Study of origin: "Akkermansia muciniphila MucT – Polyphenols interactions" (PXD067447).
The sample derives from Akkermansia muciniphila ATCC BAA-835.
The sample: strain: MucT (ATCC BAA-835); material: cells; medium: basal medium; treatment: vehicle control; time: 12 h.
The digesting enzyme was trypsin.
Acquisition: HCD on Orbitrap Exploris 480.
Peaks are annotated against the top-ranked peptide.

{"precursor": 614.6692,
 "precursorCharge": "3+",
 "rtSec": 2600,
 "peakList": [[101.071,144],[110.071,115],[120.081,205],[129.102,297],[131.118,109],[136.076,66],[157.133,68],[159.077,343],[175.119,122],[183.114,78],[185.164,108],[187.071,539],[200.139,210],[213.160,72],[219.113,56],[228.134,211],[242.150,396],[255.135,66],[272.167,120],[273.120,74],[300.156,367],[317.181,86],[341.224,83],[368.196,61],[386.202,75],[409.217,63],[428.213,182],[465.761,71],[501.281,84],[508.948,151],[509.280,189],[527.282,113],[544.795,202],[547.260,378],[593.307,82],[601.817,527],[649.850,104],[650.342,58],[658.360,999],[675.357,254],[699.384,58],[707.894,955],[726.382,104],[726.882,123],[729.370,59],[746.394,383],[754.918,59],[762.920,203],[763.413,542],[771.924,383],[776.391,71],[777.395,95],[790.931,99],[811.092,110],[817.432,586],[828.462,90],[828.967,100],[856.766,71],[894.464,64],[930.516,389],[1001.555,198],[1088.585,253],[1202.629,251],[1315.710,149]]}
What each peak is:
- imm. Q, 101.07
- a2, 159.08
- y1, 175.12
- int(VL-CO), 185.16
- b2, 187.07
- int(AK), 200.14
- int(VL), 213.16
- int(QV), 228.13
- int(LQ), 242.15
- int(NSA), 273.12
- b3, 300.16
- int(LNSA), 386.20
- y7^2, 409.22
- b4, 428.21
- y8^2, 465.76
- y9^2, 501.28
- b5, 527.28
- y10^2, 544.80
- y4, 547.26
- y11-NH3^2, 593.31
- y11^2, 601.82
- y12-NH3^2, 649.85
- y12^2, 658.36
- y5, 675.36
- y13-NH3^2, 699.38
- y13^2, 707.89
- y6-NH3, 729.37
- y6, 746.39
- y14-H2O^2, 762.92
- y14-NH3^2, 763.41
- y14^2, 771.92
- y7, 817.43
- y15^2, 828.46
- y15^2 13C, 828.97
- b9-H2O, 894.46
- y8, 930.52
- y9, 1001.56
- y10, 1088.59
- y11, 1202.63
- y12, 1315.71
Top hit: DALQVLNSALAAKGWER (99%)
PTMs: none; Chemical formula: C81H132N24O25; Theoretical neutral mass: 1840.9795 Da; Bond coverage: 13 of 16; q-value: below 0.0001; Stretches of unproven order: D1-A2, G14-E16